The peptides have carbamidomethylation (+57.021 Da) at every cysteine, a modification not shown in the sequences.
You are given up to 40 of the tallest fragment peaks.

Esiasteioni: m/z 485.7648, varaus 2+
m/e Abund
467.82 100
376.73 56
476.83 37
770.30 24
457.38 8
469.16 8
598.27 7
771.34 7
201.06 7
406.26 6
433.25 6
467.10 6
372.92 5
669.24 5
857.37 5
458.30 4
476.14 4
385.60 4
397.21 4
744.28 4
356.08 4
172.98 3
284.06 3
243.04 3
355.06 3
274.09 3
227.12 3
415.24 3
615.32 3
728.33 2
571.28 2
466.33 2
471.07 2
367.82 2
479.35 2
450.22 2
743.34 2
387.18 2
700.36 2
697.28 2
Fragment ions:
m/z 243.04: y2
m/z 356.08: y3
m/z 469.16: y4
m/z 598.27: y5
m/z 669.24: y6
m/z 770.30: y7
m/z 385.60: y7(2+)
m/z 857.37: y8
m/z 201.06: b2
m/z 615.32: b6
m/z 728.33: b7
m/z 376.73: y7-H2O(2+)
m/z 284.06: b3-H2O
m/z 355.06: b4-H2O
m/z 172.98: a2
m/z 274.09: a3
m/z 700.36: a7
m/z 476.83: precursor-H2O(2+)
m/z 771.34: y7 isotope
Assignment: ISTAEILHS, probability 99%
PTMs: none; Theoretical neutral mass: 969.5131 Da; Cleavages seen: 7 of 8; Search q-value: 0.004; Specificity: one end was not made by the enzyme; Stretches of unproven order: H8-S9

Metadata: Experimental condition: run type: standard; material: synthetic tryptic peptide pool. The mass spectrometer used was Orbitrap Fusion ETD, with CID as the fragmentation method. Fragment tolerance: 0.5 m/z. Source: synthetic peptides.